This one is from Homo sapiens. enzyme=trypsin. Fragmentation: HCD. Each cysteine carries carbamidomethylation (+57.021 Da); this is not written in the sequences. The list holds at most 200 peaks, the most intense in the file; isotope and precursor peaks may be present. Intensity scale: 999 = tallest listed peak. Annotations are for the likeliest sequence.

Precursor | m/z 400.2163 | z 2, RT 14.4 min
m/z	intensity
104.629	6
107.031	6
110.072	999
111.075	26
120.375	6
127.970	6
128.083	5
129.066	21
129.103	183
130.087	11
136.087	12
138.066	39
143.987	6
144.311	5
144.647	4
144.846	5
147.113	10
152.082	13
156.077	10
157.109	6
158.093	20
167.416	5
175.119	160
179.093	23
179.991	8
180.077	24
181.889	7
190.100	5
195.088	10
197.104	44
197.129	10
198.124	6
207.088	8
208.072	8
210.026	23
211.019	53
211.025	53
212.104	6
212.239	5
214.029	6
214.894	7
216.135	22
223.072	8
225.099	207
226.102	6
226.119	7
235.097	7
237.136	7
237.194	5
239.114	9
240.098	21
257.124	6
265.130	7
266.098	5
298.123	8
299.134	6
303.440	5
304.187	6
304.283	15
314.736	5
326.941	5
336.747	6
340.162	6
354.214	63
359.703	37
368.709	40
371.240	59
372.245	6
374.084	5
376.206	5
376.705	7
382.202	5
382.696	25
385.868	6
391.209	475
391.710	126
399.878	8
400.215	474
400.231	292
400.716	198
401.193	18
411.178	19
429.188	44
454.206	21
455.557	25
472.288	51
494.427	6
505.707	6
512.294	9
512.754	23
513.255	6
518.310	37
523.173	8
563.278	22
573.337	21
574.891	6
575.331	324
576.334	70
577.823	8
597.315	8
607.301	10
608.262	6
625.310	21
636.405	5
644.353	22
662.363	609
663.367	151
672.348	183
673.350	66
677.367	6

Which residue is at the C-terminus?
Arginine, written R.

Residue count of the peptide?
Its length is 7 residues.

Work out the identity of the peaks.
175.119 -> y1 +R, 371.240 -> y3 +PV, 518.310 -> y4 +F, 575.331 -> y5 +G, 662.363 -> y6 +S, 225.099 -> b2 +HS, 429.188 -> b4 +GF, 625.310 -> b6 +PV, 157.109 -> y1-18, 158.093 -> y1-17, 354.214 -> y3-17, 644.353 -> y6-18, 207.088 -> b2-18, 411.178 -> b4-18, 607.301 -> b6-18, 197.104 -> a2, 401.193 -> a4, 597.315 -> a6, 391.209 -> precursor-18(2+), 400.215 -> precursor(2+), 197.129 -> internal PV, 110.072 -> imm. H, 111.075 -> imm. H isotope, 226.102 -> b2 isotope, 372.245 -> y3 isotope, 391.710 -> precursor-18(2+) isotope, 400.716 -> precursor(2+) isotope, 576.334 -> y5 isotope, 663.367 -> y6 isotope

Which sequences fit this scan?
- HSGFPVR - 99%